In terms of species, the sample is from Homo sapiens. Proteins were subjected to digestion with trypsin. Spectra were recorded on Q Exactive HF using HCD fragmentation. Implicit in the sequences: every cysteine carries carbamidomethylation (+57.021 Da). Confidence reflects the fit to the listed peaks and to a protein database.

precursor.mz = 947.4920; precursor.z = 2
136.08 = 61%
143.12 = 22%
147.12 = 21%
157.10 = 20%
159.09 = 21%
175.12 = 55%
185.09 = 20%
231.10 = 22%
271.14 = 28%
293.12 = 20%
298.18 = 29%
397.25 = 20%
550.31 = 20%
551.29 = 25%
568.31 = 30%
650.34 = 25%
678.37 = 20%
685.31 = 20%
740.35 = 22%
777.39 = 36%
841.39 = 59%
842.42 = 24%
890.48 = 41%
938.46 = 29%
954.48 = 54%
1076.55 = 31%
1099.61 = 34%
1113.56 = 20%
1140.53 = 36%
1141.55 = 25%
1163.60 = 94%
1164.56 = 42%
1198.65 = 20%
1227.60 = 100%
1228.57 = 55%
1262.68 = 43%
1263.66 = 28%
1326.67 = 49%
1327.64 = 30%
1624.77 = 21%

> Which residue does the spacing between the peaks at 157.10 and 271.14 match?
The spacing comes out at 114.04. That corresponds to asparagine (N), residue mass 114.04.

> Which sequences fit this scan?
GVNPSLVSWLTTM(ox)M(ox)GLR - confident

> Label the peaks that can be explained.
157.10 is b2, 159.09 is imm W, 175.12 is y1, 185.09 is internal-PS, 271.14 is b3, 298.18 is internal-PSL, 550.31 is b6-H2O, 551.29 is b6-NH3, 568.31 is b6, 650.34 is b7-NH3, 740.35 is y6, 841.39 is y7, 890.48 is y8-CH4SO, 938.46 is parent-H2O²⁺, 954.48 is y8, 1140.53 is y9, 1163.60 is y10-CH4SO, 1227.60 is y10, 1326.67 is y11

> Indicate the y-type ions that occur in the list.
y1, y6, y7, y8, y9, y10 and y11.